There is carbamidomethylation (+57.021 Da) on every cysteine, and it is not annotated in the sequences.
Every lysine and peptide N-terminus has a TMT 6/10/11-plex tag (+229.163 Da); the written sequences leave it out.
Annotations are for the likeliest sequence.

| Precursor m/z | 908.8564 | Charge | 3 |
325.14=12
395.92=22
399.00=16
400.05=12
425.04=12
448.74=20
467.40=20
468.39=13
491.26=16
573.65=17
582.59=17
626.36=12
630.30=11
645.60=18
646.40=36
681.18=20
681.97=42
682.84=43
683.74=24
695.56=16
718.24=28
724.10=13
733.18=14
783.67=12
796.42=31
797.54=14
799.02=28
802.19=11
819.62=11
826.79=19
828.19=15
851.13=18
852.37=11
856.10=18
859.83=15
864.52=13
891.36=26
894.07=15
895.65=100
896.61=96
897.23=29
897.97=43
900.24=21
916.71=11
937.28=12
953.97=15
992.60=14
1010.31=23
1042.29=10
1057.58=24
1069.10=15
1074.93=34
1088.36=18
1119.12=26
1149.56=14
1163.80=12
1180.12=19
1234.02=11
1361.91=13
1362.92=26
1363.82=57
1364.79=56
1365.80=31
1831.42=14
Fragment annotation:
399.00,b(6)++
626.36,b(4)
682.84,y(13)++
718.24,y(14)++
796.42,b(6)
797.54,b(6) iso1
894.07,b(18)++
895.65,b(7)
992.60,b(8) or y(9)-NH3
1361.91,b(13)
1363.82,y(13)
1364.79,y(13) iso1
Peptide: VALLGLVPGLGAAPGAEALTYADLSR
How sure: high
PTMs: only the fixed ones; Calculated monoisotopic mass: 2723.5425 Da; Error: +1.8 ppm; Explained intensity: 27%; Cleavages seen: 6 of 25; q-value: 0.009; Source protein: histidine kinase (PAPYR_5602, A0ABQ8UMS0); Position in protein: 1936-1961; Species: Paratrimastix pyriformis; Measured neutral mass: 2723.547 Da; Order not fixed by the main ion series: V1-L4, G5-L6, P8-A12, P14-A18, L19-R26

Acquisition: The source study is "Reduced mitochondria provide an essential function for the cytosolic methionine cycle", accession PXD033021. The specimen is from Paratrimastix pyriformis. Sample details: material: cells; tmt channels: differential centrifugation subcellular fractions (LOPIT). The proteins had been digested by trypsin. The mass spectrometer used was Orbitrap Fusion, with CID as the fragmentation method. Fragment tolerance: 0.5 m/z.